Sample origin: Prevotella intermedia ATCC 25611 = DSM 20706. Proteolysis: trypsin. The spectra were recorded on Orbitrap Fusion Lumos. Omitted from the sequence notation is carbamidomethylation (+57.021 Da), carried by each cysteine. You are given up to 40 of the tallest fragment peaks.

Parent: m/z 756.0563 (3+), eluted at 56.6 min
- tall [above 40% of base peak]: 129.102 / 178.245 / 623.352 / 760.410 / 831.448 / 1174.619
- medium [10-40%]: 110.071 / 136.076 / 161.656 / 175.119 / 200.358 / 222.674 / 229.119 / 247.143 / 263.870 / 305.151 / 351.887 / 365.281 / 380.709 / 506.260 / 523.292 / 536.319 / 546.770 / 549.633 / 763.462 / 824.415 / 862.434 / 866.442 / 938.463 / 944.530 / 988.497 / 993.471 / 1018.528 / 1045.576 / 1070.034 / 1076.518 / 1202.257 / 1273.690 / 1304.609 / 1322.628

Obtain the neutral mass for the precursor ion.
M = (m/z − 1.00728) × 3 = 2265.147 Da.

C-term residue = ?
R, arginine.

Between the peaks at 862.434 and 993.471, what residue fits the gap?
The peaks are 131.037 apart, matching methionine (M) with residue mass 131.040.

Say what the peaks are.
y1	175.119
y4	536.319
y5	623.352
y6	760.410
y6++	380.709
y7	831.448
y8	944.530
y9	1045.576
y9++	523.292
y10	1174.619
y11	1273.690
y14++	824.415
y16++	938.463
b4	506.260
b7	862.434
b8	993.471
b9++	546.770
b11	1322.628
b11-H2O	1304.609
internal-DL	229.119
imm(H)	110.071
imm(Y)	136.076

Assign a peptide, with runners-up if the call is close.
KYVDLNEMVETIAHSFTLR, firm

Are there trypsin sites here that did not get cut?
After K1; 1 in total.

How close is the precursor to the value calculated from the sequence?
The calculated value is m/z 756.0561, and the resulting error is +0.3 ppm.

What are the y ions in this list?
y1, y4, y5, y6, y7, y8, y9, y10, y11, y14 and y16.

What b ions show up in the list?
b4, b7, b8, b9 and b11.